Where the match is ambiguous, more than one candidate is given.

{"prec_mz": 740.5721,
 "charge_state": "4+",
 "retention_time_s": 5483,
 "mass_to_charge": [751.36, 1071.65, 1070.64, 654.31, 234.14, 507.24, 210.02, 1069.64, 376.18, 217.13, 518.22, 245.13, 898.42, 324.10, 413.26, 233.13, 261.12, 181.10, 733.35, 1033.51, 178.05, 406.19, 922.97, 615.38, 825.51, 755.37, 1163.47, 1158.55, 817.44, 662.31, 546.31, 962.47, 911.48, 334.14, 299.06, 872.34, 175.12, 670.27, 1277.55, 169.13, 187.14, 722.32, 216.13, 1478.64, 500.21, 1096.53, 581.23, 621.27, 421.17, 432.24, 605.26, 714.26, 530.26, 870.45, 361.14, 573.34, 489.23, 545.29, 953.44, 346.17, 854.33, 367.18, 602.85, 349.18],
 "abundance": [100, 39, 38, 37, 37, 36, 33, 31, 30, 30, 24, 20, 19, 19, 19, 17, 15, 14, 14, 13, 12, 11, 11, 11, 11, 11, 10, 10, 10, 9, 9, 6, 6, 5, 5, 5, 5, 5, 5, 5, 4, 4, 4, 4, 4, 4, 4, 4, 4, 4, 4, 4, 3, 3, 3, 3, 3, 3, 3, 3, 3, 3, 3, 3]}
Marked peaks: 216.13 is y2-H2O; 217.13 is internal FP-CO; 233.13 is internal PY-CO; 234.14 is y2; 245.13 is internal FP; 261.12 is internal PY; 324.10 is b2; 346.17 is internal PFT; 361.14 is internal SDAS; 367.18 is y7-H2O 2+; 376.18 is y7 2+; 406.19 is y4; 421.17 is internal FTGD; 489.23 is y5-H2O; 507.24 is y5; 518.22 is internal PFTGD; 605.26 is internal PFTGDS; 621.27 is b5-H2O; 654.31 is y6; 733.35 is y7-H2O; 751.36 is y7; 1158.55 is y10; 1277.55 is b22 2+
Best candidate: YC(+57.02)TTLQYSDASSHDTAPYFPFTGDSK
Certainty: 0.90
Molecular formula: C131H183N31O46S | Theoretical neutral mass: 2958.2654 Da | Precursor error: -2.1 ppm | Intensity explained: 52% | Bonds covered: 7 of 25 | Order taken from the database: Y1-C2, T3-A16, P17-F19, G23-D24, S25-K26

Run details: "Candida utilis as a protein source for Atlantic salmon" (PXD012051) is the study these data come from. The material is from Salmo salar. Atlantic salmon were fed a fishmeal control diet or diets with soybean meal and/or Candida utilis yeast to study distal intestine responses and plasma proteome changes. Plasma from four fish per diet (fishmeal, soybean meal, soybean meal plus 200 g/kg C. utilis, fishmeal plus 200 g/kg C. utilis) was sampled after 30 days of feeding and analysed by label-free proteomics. Recorded for this sample: material: blood plasma. Digested with trypsin. Which instrument? Q Exactive.